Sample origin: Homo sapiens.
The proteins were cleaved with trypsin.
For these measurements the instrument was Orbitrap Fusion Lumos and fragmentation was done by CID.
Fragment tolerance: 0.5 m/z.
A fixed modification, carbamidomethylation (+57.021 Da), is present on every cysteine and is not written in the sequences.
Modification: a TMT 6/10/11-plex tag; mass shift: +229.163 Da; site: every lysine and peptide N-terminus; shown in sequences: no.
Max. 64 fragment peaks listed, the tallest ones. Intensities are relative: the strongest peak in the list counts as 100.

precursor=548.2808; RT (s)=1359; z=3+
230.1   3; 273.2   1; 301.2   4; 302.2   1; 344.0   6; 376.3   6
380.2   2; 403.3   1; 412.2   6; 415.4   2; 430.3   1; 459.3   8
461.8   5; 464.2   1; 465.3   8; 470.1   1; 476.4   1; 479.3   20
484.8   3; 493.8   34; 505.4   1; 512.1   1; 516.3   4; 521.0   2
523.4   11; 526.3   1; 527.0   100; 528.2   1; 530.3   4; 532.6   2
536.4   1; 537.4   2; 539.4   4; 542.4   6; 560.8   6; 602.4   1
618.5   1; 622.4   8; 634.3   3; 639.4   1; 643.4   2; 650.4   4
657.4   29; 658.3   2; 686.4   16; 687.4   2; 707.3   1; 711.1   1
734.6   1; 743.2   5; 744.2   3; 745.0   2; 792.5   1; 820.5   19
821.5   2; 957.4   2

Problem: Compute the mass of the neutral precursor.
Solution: With 1.00728 as the proton mass, (m/z − 1.00728) × 3 = 1641.821 Da.

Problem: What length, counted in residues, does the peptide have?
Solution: Peptide length = 9 residues.

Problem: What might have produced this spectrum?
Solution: NPSEYHYM[Oxidation]K, secure

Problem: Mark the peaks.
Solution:
344.0 y(3) 2+
376.3 y(1)
412.2 y(4) 2+
479.3 b(6) 2+
493.8 y(5) 2+
523.4 y(2)
542.4 precursor-H2O 3+
560.8 b(7) 2+
634.3 b(8) 2+
650.4 y(8) 2+
657.4 b(4)
658.3 b(4) iso1
686.4 y(3)
687.4 y(3) iso1
820.5 b(5)
821.5 b(5) iso1
957.4 b(6)